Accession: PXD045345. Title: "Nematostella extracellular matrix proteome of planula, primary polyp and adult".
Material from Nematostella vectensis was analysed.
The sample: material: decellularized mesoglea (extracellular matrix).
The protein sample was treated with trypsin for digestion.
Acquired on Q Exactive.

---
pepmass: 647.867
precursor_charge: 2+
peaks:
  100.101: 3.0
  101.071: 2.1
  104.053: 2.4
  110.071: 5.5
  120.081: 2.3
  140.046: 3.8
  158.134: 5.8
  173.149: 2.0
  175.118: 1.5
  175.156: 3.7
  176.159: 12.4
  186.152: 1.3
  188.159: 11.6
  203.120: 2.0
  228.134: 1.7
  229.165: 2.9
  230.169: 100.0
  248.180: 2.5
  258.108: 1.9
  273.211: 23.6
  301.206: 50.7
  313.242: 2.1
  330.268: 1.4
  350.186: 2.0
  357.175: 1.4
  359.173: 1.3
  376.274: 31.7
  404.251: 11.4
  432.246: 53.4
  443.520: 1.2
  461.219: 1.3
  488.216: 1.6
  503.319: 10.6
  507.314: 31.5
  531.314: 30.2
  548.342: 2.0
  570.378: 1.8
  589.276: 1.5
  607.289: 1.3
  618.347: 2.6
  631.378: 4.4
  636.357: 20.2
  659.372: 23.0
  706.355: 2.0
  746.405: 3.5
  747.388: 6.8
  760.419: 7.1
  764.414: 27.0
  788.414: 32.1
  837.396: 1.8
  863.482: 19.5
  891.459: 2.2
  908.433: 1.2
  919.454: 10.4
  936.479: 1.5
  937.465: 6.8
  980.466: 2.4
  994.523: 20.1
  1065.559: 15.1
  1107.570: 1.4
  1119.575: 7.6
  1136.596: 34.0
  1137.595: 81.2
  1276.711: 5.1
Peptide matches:
  (tmt)-AMVQEMK(tmt) (99%)
PTMs: a TMT 6/10/11-plex tag on the N-terminus and a TMT 6/10/11-plex tag on K7; Theoretical neutral mass: 1293.7191 Da; Protein: Peptidase M14 domain-containing protein (NEMVEDRAFT_v1g234428, A7RT36); Organism: Nematostella vectensis; Order not shown by the fragments: none
Fragment ions: imm(Q) (101.071), imm(M) (104.053), internal-VQ (228.134), whole tag (230.169), internal-QE (258.108), a1 (273.211), b1 (301.206), internal-VQE (357.175), internal-MVQ (359.173), y1 (376.274), a2 (404.251), b2 (432.246), internal-MVQE (488.216), a3 (503.319), y2 (507.314), b3 (531.314), y3-H2O (618.347), a4 (631.378), y3 (636.357), b4 (659.372), y4-H2O (746.405), y4-NH3 (747.388), a5 (760.419), y4 (764.414), b5 (788.414), y5 (863.482), a6 (891.459), b6 (919.454), y6 (994.523)